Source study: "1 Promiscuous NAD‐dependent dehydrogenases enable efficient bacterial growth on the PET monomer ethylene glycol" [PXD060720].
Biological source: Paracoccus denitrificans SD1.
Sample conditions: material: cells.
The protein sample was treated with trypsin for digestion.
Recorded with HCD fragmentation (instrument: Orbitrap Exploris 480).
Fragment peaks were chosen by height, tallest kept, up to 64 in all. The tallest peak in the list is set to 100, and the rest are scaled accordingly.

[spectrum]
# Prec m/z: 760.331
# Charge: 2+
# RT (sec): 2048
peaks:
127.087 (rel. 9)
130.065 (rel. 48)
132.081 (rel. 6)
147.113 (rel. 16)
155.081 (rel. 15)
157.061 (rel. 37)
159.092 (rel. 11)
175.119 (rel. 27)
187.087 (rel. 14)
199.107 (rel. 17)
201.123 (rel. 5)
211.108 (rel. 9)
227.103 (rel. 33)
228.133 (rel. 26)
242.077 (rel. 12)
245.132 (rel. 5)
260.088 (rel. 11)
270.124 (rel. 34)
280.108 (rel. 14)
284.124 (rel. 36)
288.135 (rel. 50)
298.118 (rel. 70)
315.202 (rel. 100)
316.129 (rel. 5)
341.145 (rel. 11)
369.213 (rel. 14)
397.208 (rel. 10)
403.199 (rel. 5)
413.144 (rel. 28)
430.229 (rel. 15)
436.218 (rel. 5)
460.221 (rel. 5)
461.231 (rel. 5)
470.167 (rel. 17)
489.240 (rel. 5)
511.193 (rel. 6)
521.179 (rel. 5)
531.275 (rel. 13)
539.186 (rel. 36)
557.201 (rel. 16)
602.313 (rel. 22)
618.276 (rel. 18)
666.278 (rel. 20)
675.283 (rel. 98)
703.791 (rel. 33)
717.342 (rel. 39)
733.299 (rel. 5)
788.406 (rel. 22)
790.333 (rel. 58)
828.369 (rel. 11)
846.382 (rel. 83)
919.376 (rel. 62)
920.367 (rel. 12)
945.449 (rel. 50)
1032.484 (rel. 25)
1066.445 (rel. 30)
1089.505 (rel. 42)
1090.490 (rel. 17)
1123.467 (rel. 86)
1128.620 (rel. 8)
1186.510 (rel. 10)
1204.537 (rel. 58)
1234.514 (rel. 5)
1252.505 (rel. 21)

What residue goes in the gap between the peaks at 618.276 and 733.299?
The peaks are 115.023 apart, matching aspartate (D) with residue mass 115.027.

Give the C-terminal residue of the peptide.
It is arginine (R).

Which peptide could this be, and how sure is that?
  LGPEGFEGDEQADR, 90%

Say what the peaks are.
y1 +R at 175.12 | y4 +QAD at 489.24 | y5 +E at 618.28 | y6 +D at 733.30 | y7 +G at 790.33 | y8 +E at 919.38 | y9 +F at 1066.45 | y10 +G at 1123.47 | y11 +E at 1252.51 | y12 2+ +P at 675.28 | y13 2+ +G at 703.79 | b4 at 397.21 | y11-H2O at 1234.51 | y12-H2O 2+ at 666.28 | b5-H2O at 436.22 | a4 at 369.21 | internal GPE at 284.12 | internal GPEG at 341.15
Probable second peptide in the scan: EWDGSVEDATDPAK [z=2] - y1 at 147.11 | y3 at 315.20 | b2 at 316.13 | y4 at 430.23 | y5 at 531.28 | y6 at 602.31 | y7 at 717.34 | y8 at 846.38 | y9 at 945.45 | y10 at 1032.48 | y11 at 1089.51 | y12 at 1204.54